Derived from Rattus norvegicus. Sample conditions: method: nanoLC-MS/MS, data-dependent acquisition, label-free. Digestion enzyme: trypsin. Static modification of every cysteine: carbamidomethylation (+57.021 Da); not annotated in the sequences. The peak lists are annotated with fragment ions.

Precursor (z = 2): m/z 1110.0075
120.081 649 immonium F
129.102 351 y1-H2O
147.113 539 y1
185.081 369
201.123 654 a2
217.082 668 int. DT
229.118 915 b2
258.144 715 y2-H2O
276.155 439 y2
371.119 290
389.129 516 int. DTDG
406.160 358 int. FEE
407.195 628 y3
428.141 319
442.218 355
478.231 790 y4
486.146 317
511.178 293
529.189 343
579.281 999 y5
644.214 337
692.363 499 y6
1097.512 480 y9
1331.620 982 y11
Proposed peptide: IDTDGDGTISFEEFLTAMEK, 0.90
Modifications: none
Chemical formula: C96H147N21O37S
Calculated mass: 2217.9987 Da
Precursor mass error: +0.8 ppm
Protein match: Calmodulin-like 5 (Calml5, A0ABK0LHY7)
Order taken from the database: I1-D2, T3-I9, S10-F11, E12-F14